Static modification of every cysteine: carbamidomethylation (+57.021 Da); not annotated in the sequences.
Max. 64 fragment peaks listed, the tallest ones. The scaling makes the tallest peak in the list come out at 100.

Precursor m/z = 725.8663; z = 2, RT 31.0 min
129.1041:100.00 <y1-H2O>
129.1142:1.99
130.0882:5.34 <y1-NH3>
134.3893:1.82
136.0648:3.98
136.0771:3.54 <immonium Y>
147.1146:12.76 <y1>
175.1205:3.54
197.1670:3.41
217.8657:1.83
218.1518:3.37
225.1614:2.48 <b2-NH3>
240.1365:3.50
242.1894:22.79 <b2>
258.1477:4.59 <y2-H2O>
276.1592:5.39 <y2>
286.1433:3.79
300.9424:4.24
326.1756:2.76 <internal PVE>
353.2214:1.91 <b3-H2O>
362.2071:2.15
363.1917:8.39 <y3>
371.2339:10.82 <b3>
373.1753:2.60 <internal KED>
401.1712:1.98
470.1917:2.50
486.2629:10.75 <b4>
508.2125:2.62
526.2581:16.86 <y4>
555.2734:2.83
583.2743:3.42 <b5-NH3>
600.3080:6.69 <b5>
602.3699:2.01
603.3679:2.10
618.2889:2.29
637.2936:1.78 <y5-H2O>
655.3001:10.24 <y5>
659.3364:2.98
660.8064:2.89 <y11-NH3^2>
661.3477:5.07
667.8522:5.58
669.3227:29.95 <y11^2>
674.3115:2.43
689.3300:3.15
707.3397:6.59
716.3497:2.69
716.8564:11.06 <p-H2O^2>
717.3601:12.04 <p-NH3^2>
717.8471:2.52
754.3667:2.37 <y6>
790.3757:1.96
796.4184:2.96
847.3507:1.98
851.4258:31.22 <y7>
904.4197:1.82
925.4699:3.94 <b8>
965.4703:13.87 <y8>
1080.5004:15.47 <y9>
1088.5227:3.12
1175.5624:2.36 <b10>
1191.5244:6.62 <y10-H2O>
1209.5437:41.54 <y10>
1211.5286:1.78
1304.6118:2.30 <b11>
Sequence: LKEDNPVEYSEK
Confidence: secure
Formula: C63H99N15O24 | Theoretical neutral mass: 1449.6987 Da | Mass error: +13.3 ppm | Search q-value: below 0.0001 | Residues whose order the peaks leave open: none

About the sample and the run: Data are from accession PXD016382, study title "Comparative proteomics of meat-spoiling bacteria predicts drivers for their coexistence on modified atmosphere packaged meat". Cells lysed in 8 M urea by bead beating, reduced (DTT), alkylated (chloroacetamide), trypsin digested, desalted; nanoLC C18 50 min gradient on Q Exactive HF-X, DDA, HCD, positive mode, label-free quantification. Enzyme used for proteolysis: trypsin. Fragment spectra were generated by HCD and measured on Q Exactive HF-X.